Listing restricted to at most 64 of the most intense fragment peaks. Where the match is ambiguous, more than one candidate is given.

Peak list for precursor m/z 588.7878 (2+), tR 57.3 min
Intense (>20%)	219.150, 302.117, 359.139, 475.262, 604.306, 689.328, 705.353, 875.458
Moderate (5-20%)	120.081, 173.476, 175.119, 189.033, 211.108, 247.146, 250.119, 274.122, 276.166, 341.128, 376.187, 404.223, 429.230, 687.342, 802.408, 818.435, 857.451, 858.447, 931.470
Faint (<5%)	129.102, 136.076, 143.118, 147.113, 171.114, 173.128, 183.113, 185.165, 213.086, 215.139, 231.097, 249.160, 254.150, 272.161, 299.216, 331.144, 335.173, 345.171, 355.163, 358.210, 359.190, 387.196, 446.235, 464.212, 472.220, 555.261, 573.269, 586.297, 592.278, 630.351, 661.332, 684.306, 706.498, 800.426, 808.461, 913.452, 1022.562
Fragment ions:
- 175.119: y1
- 276.166: y2
- 404.223: y3
- 475.262: y4
- 604.306: y5
- 705.353: y6
- 818.435: y7
- 875.458: y8
- 189.033: b1
- 302.117: b2
- 359.139: b3
- 472.220: b4
- 573.269: b5
- 387.196: y3-17
- 586.297: y5-18
- 687.342: y6-18
- 800.426: y7-18
- 857.451: y8-18
- 429.230: y8-18(2+)
- 341.128: b3-18
- 555.261: b5-18
- 684.306: b6-18
- 274.122: a2
- 331.144: a3
- 143.118: internal-LG-28
- 171.114: internal-LG
- 213.086: internal-TE-18
- 215.139: internal-LT
- 231.097: internal-TE
- 254.150: internal-GLT-18
- 272.161: internal-GLT
Interpretation: [Formyl]-C[Carbamidomethyl]LGLTEAQTR
Estimated probability: 90%
PTMs: formylation on the N-terminus and carbamidomethylation on C1
Error: +0.5 ppm
Matched intensity: 69%
Cleavages seen: 9 of 9
Protein's organism: Mus musculus

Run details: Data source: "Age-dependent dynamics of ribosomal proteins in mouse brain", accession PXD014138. The sample comes from Mus musculus. Sample conditions: strain: CD-1 IGS. The sample was digested using trypsin. Acquisition was done on Orbitrap Fusion.